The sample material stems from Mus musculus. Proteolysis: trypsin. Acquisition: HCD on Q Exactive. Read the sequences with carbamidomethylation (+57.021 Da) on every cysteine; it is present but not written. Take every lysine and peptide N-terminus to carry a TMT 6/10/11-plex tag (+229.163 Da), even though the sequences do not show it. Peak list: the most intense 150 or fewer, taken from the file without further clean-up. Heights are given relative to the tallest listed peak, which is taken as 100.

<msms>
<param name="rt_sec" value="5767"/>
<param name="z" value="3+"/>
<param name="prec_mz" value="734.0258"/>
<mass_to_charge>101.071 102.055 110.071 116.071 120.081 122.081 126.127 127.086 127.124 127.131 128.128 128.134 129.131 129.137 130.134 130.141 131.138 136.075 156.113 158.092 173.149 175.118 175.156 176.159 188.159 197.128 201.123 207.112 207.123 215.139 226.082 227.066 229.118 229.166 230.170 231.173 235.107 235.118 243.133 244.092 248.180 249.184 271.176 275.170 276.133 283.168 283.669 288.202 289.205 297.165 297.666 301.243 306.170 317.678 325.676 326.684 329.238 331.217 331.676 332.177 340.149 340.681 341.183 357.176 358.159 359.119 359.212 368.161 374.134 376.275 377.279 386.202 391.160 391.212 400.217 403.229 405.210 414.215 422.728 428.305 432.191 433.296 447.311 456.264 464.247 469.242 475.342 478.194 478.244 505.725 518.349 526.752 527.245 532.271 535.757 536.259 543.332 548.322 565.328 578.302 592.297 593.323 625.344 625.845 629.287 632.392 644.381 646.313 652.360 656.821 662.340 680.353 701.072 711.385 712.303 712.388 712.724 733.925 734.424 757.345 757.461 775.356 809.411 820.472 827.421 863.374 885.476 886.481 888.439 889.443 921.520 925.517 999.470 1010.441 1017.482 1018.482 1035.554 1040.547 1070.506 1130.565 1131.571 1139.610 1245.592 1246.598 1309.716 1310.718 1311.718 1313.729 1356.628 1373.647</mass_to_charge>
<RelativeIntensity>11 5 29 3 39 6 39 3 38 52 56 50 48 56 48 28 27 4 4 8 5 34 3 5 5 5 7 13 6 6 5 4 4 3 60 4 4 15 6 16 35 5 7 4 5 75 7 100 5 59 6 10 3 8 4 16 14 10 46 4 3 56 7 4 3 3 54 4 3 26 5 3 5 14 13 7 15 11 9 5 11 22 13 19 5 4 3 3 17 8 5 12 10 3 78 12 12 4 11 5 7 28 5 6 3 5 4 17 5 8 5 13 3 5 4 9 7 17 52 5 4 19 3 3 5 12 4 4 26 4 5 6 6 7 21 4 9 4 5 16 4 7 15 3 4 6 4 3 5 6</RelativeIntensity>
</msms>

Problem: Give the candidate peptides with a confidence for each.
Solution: EPHSFQDLEIENEDLR (secure)

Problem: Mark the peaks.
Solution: 101.071 (immonium Q), 102.055 (immonium E), 110.071 (immonium H), 120.081 (immonium F), 126.127 (tag reporter), 127.124 (tag reporter), 127.131 (tag reporter), 128.128 (tag reporter), 128.134 (tag reporter), 129.131 (tag reporter), 129.137 (tag reporter), 130.134 (tag reporter), 130.141 (tag reporter), 131.138 (tag reporter), 158.092 (y(1)-NH3), 175.118 (y(1)), 201.123 (internal DL-CO), 207.112 (internal SF-CO), 207.123 (internal PH-CO), 215.139 (internal LE-CO), 229.118 (internal DL), 230.170 (whole tag), 231.173 (whole tag 13C), 235.107 (internal SF), 235.118 (internal PH), 243.133 (internal LE), 244.092 (internal QD), 271.176 (y(2)-NH3), 276.133 (internal FQ), 288.202 (y(2)), 289.205 (y(2) 13C), 297.165 (b(3) 2+), 297.666 (b(3) 2+ 13C), 331.217 (a(1)), 331.676 (b(4)-H2O 2+), 332.177 (b(4)-H2O 2+ 13C), 340.149 (internal DLE-H2O), 340.681 (b(4) 2+), 341.183 (b(4) 2+ 13C), 357.176 (internal QDL), 358.159 (internal DLE), 359.119 (internal NED), 359.212 (b(1)), 386.202 (y(3)-NH3), 391.160 (internal FQD), 403.229 (y(3)), 405.210 (b(5)-H2O 2+), 414.215 (b(5) 2+), 456.264 (b(2)), 469.242 (b(6)-H2O 2+), 478.194 (internal SFQD), 478.244 (b(6) 2+), 526.752 (b(7)-H2O 2+), 527.245 (b(7)-NH3 2+), 532.271 (y(4)), 535.757 (b(7) 2+), 536.259 (b(7) 2+ 13C), 565.328 (a(3)), 592.297 (b(8) 2+), 593.323 (b(3)), 629.287 (y(5)-NH3), 646.313 (y(5)), 652.360 (a(4)), 656.821 (b(9) 2+), 662.340 (b(4)-H2O), 680.353 (b(4)), 712.303 (internal PHSFQD), 757.345 (y(6)-H2O), 775.356 (y(6)), 809.411 (b(5)-H2O), 827.421 (b(5)), 888.439 (y(7)), 889.443 (y(7) 13C), 999.470 (y(8)-H2O), 1017.482 (y(8)), 1018.482 (y(8) 13C), 1070.506 (b(7)), 1130.565 (y(9)), 1131.571 (y(9) 13C), 1245.592 (y(10)), 1246.598 (y(10) 13C), 1356.628 (y(11)-NH3), 1373.647 (y(11))
Another precursor seems to contribute: VVDTLYDGK (2+), giving 376.275 (y(1)), 428.305 (b(2)), 433.296 (y(2)), 543.332 (b(3)), 548.322 (y(3)), 644.381 (b(4)), 711.385 (y(4)), 757.461 (b(5)), 925.517 (y(6)), 1035.554 (b(7)), 1040.547 (y(7)), 1139.610 (y(8))